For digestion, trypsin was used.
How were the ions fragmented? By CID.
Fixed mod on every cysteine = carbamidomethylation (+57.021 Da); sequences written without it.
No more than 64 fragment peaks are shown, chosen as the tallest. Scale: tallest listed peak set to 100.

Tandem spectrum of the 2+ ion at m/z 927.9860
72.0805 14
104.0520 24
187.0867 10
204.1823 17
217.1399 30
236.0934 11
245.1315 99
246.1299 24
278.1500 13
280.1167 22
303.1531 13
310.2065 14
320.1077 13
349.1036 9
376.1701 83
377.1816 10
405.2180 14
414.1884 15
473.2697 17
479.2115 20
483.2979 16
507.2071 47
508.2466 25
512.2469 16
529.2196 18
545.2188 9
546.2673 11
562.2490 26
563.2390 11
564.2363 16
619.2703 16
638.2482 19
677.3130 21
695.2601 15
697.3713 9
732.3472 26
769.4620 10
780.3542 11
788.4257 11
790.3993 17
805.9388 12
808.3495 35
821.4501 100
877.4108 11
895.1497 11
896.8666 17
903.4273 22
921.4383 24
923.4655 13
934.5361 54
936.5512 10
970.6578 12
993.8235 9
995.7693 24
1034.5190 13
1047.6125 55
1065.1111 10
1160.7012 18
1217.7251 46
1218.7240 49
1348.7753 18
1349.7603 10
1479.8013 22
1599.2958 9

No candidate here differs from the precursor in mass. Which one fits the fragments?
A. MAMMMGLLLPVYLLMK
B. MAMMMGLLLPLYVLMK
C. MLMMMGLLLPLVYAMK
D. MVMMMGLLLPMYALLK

The answer is C, MLMMMGLLLPLVYAMK.

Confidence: 99%
Ion assignments: [(72.0805, "V immonium"), (104.0520, "M immonium"), (217.1399, "a2"), (245.1315, "b2"), (278.1500, "y2"), (320.1077, "int MMG"), (376.1701, "b3"), (473.2697, "int PLVY"), (479.2115, "a4"), (507.2071, "b4"), (512.2469, "y4"), (638.2482, "b5"), (695.2601, "b6"), (780.3542, "a7"), (805.9388, "y14++"), (808.3495, "b7"), (821.4501, "y7"), (903.4273, "b8-H2O"), (921.4383, "b8"), (934.5361, "y8"), (1034.5190, "b9"), (1047.6125, "y9"), (1160.7012, "y10"), (1217.7251, "y11"), (1218.7240, "y11 isotope"), (1348.7753, "y12"), (1479.8013, "y13")]